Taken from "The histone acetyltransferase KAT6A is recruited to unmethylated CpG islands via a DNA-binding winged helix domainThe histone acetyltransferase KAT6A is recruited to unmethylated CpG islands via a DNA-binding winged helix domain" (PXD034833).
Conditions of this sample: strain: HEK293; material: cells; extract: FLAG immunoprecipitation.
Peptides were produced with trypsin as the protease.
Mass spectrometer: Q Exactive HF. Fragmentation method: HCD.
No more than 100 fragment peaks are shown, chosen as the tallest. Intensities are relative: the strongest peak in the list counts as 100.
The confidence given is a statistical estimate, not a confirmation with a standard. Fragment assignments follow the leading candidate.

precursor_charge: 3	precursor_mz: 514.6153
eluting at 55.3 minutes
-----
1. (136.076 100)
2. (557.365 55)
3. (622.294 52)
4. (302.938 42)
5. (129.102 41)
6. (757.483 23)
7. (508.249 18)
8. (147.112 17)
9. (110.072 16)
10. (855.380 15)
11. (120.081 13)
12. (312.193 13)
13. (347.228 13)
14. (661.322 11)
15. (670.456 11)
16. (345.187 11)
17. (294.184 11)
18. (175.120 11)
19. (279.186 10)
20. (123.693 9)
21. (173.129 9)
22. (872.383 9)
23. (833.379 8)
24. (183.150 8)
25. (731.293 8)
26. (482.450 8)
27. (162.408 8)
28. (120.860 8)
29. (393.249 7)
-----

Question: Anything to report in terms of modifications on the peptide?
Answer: No, none to report.

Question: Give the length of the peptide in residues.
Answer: It has 13 residues.

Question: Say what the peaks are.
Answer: 129.102 (y(1)-H2O), 136.076 (immonium Y), 147.112 (y(1)), 279.186 (y(5)^2), 312.193 (int. PIT), 345.187 (b(3)), 347.228 (y(3)), 508.249 (b(4)), 557.365 (y(5)), 622.294 (b(5)), 757.483 (y(7)), 872.383 (b(7))

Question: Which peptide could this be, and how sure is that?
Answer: RSTYNYSLPITVK
How sure: firm, 99%
Alternative assignments: none

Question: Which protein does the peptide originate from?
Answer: General transcription factor 3C polypeptide 5 (GTF3C5, Q9Y5Q8), residues 342 to 354.

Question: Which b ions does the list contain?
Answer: b3, b4, b5 and b7.